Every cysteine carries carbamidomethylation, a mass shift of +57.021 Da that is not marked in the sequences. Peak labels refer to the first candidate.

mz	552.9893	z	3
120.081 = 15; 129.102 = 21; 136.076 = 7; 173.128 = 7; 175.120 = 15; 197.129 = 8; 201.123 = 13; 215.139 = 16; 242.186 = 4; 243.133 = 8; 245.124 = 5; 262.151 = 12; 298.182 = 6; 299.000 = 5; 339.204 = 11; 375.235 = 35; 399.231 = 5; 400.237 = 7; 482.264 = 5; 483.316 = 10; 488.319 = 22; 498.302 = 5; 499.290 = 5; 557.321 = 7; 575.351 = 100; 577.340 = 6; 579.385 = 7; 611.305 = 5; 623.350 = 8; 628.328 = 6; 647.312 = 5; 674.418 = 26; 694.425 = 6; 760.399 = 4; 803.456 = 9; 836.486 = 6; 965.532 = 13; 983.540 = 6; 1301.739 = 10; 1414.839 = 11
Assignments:
  175.120 y1 +R
  262.151 y2 +S
  375.235 y3 +L
  488.319 y4 +L
  575.351 y5 +S
  674.418 y6 +V
  803.456 y7 +E
  1301.739 y11
  1414.839 y12 +I
  243.133 b2 +EL
  983.540 b8
  245.124 y2-NH3
  579.385 b5-H2O
  836.486 b7-H2O
  965.532 b8-H2O
  215.139 a2
  173.128 SL-CO internal
  201.123 SL internal
  242.186 IK internal
  499.290 KLEQ internal
Likeliest peptide: ELIKLEQEVSLLSR (almost certain, 99%)
Modifications: none
Theoretical neutral mass: 1655.9458 Da
Precursor mass error: +0.2 ppm
Share of listed intensity explained: 68%
Source protein: Calcyclin-binding protein (NEMVEDRAFT_v1g166897, A7S627)
Location: 33-46

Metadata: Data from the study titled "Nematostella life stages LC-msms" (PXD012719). organism=Nematostella vectensis. Protease: trypsin. Mass spectrometer used: Q Exactive. These are deconvoluted peaks, so an ion of higher charge, the precursor included, can appear at its 1+ m/z.